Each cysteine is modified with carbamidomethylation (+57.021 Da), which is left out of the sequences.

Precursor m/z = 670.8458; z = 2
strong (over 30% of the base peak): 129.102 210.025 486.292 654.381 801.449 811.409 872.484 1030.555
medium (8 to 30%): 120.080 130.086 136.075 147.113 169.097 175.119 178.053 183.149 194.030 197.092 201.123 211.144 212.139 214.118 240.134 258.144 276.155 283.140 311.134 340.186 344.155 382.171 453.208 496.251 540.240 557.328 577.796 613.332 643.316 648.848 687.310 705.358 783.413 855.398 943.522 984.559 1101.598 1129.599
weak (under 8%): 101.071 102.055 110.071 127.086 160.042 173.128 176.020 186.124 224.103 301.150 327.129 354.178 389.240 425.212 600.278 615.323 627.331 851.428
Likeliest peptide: (-17.03)-QQASAANPDKISK, probability 99%
Modifications: cyclisation to pyroglutamate on the N-terminus | Chemical formula: C56H93N17O21 | Theoretical neutral mass: 1339.6732 Da | Intensity explained: 24% | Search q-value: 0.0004 | Precursor neutral mass: 1339.677 Da | Residues whose order the peaks leave open: N7-S12
Fragment assignments:
y1	147.113
y7	801.449
y8	872.484
y9	943.522
y10	1030.555
y11	1101.598
y12++	615.323
b3	311.134
b6	540.240
y1-H2O	129.102
y1-NH3	130.086
a3	283.140
Imm-Q	101.071

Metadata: Source organism: Drosophila melanogaster. The sample: material: whole larvae lysate; extract: anti-Myc immunoprecipitation. Proteolysis: trypsin. Data acquired on Q Exactive.